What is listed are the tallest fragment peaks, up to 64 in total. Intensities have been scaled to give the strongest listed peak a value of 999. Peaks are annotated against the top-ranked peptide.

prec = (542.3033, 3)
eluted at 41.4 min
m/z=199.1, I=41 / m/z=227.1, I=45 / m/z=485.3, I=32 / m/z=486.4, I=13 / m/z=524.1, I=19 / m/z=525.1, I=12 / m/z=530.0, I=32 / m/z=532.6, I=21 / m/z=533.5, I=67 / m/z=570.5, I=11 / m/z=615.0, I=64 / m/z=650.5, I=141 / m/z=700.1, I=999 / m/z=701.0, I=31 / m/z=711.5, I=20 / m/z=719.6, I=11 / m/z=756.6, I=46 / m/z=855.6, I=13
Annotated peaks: 533.5: y10 2+; 615.0: y11 2+; 650.5: y12 2+; 700.1: y13 2+; 756.6: y14 2+; 227.1: b2; 199.1: a2
Peptide call: IIVAYSYDGKPVTAK
ID confidence: fairly confident, 90%
Other candidates: none
Mods: none
Chemical formula: C76H121N17O22
Calculated monoisotopic mass: 1623.8872 Da
Cleavages seen: 5 of 14
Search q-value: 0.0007
Observed mass: 1623.888 Da
Order not fixed by the main ion series: S6-K15

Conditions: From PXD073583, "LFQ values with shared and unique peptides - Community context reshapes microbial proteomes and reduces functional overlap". Recorded for this sample: medium: YCFA medium. The protease here was trypsin. How were the ions fragmented? By CID. Expect fragment mass errors of up to 0.5 m/z.